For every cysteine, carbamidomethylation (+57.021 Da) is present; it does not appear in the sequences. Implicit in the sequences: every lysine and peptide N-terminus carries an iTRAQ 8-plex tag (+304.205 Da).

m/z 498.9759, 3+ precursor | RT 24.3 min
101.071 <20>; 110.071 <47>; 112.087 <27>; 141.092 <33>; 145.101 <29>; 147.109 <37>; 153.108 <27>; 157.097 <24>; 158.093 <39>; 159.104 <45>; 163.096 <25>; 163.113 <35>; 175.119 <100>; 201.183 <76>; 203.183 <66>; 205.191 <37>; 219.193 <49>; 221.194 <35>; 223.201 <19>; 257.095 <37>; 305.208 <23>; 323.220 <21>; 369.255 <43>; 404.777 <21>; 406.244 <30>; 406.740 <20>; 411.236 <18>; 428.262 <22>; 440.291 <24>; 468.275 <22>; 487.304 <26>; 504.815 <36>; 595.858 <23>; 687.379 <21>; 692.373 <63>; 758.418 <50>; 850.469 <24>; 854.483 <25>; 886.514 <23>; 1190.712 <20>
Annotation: y1 = 175.119, y4 = 487.304, y6 = 687.379, y7 = 758.418, b1²⁺ = 369.255, b2²⁺ = 404.777, b3²⁺ = 440.291, b4²⁺ = 504.815, y1-NH3 = 158.093, imm(Q) = 101.071, imm(R-NH3) = 112.087
Interpretation: KAAELQAR
Probability correct: 98%
Modifications: only the fixed ones | Molecular formula: C51[13C]14H115N19[15N]2O18 | Error: -5.4 ppm | Share of listed intensity explained: 30% | Order taken from the database: L5-A7

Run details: The sample was taken from Capra hircus. Experimental condition: strain: Anhui white goat; material: ovary; itraq mix: prepubertal and pubertal ovaries. The digesting enzyme was trypsin. Spectra were acquired on Q Exactive HF.